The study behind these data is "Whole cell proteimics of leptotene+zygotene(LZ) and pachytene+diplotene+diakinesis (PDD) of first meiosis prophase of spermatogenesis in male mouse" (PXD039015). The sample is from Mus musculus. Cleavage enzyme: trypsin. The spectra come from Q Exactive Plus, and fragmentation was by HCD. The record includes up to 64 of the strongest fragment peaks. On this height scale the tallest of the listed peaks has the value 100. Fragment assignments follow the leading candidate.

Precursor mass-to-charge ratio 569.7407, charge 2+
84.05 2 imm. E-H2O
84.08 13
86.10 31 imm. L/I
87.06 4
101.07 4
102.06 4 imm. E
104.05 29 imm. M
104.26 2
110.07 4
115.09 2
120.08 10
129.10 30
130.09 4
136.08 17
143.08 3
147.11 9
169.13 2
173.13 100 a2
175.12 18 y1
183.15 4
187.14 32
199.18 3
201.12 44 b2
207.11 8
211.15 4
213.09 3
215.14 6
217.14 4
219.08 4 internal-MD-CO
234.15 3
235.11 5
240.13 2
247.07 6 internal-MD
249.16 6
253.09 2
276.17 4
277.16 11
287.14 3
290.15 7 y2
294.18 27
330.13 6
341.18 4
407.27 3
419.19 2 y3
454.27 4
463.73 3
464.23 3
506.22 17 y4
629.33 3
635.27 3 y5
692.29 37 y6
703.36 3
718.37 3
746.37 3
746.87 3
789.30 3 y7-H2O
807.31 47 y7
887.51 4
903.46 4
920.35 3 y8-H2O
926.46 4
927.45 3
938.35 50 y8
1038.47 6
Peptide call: SLMDGESEDR (very high, 99%)
PTMs: none
Chemical formula: C43H71N13O21S
Calculated mass: 1137.4608 Da
Mass error: +5.3 ppm
Intensity explained: 58%
Bond coverage: 8 of 9
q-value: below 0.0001
Protein's organism: Mus musculus
Neutral mass: 1137.467 Da
Order not fixed by the main ion series: S1-L2